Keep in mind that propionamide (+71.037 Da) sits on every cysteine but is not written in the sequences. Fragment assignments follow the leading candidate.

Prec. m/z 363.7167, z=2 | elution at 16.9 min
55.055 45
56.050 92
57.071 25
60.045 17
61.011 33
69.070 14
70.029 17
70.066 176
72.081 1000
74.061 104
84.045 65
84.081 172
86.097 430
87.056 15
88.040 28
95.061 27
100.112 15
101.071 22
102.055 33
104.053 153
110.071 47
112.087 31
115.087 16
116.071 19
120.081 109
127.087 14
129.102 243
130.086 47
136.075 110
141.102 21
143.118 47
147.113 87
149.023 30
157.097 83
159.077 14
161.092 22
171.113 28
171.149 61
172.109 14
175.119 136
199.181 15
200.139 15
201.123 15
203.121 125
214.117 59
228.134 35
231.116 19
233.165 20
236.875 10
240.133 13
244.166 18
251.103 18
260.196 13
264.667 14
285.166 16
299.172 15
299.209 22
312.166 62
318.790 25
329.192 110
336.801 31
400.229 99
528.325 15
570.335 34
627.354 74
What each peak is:
mz,ion
175.119,y1 +R
329.192,y3 +PG
400.229,y4 +A
570.335,y6 +GL
627.354,y7 +G
157.097,b2 +VG
214.117,b3 +G
312.166,y3-NH3
129.102,a2
143.118,GL-CO internal
171.113,GL internal
228.134,GGL internal
299.172,GGLA internal
70.066,imm P
72.081,imm V
86.097,imm L/I
112.087,imm R-NH3
Top candidate: VGGLAPGR
Certainty: secure
Other contenders: none in contention
Error: +0.6 ppm; Matched intensity: 58%; Neutral mass: 725.419 Da; Specificity: one end was not made by the enzyme; Stretches of unproven order: P6-G7

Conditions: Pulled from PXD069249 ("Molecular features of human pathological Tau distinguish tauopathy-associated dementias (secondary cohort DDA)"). This sample is of Homo sapiens origin. Conditions of this sample: material: brain tissue, Brodmann area 39; extract: sarkosyl-insoluble fraction; clinical group: corticobasal degeneration. Cleaved with trypsin. Mass spectrometer: Q Exactive HF. Fragmentation method: HCD.